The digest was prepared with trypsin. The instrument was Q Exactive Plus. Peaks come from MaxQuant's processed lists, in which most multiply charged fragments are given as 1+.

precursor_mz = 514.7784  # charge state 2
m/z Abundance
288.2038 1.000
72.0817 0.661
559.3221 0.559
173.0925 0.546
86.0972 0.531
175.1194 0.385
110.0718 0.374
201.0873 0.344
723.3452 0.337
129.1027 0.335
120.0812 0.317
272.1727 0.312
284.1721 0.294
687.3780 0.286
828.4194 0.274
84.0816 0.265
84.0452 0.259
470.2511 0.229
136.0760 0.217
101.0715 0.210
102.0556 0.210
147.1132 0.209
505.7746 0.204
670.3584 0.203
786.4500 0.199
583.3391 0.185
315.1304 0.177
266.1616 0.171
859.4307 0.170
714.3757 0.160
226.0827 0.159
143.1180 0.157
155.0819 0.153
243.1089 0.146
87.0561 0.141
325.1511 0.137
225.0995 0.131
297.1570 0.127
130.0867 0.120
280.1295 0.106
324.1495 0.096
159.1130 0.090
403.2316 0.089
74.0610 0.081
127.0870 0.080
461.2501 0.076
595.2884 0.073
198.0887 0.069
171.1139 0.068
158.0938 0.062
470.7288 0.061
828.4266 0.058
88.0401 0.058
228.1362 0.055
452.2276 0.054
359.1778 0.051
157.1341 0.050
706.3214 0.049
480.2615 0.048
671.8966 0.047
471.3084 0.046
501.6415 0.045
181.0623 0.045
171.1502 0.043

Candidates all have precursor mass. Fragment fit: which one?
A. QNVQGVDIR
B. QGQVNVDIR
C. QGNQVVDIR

Option A: QNVQGVDIR. Matched b and y ions by option: 7 for A, 3 for B and 3 for C.

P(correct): 99%
Fragment annotation:
  72.08 immonium V
  84.05 immonium Q-NH3
  86.10 immonium L/I
  87.06 immonium N
  88.04 immonium D
  101.07 a1
  158.09 y1-NH3
  175.12 y1
  225.10 b2-H2O
  226.08 b2-NH3
  228.14 VQ internal
  243.11 b2
  288.20 y2
  325.15 b3-NH3
  403.23 y3
  452.23 b4-H2O
  505.77 prec-H2O++
  559.32 y5
  670.36 y6-NH3
  687.38 y6
  723.35 b7-H2O
  786.45 y7